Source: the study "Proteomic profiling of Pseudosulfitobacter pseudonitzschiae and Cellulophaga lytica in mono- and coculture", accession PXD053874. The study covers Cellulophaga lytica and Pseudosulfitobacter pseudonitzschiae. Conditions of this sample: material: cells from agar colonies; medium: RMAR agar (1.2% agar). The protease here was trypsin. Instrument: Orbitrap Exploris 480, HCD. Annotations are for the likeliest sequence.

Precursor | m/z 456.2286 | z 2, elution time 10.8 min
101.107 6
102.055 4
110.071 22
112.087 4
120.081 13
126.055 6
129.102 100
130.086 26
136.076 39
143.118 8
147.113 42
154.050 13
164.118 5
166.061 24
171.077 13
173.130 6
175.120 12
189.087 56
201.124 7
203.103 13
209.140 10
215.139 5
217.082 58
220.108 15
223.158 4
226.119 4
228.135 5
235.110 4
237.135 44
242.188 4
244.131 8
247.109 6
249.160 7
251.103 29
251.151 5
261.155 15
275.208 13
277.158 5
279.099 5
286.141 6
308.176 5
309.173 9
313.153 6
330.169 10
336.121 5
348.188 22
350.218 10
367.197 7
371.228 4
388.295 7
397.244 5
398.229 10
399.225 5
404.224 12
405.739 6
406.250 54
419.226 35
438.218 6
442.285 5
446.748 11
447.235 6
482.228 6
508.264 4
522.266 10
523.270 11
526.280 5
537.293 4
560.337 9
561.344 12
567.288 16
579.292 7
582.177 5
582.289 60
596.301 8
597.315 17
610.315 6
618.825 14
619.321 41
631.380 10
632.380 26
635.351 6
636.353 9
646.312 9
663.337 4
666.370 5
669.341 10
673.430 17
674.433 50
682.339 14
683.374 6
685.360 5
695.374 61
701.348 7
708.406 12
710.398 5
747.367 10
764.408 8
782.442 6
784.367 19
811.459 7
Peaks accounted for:
m/z 101.107: imm K
m/z 102.055: imm E
m/z 129.102: y1-H2O+
m/z 130.086: y1-NH3+
m/z 136.076: imm Y
m/z 147.113: y1+
m/z 189.087: a2+
m/z 217.082: b2+
m/z 244.131: y2-NH3+
m/z 261.155: y2+
m/z 330.169: b3+
m/z 348.188: y3+
m/z 419.226: y4+
m/z 582.289: y5+
m/z 695.374: y6+
Match: SELYASNK
Confidence: secure
Mods: none
Formula: C39H62N10O15
Monoisotopic mass: 910.4396 Da
Precursor mass error: +3.3 ppm
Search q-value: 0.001
Organism: Cellulophaga lytica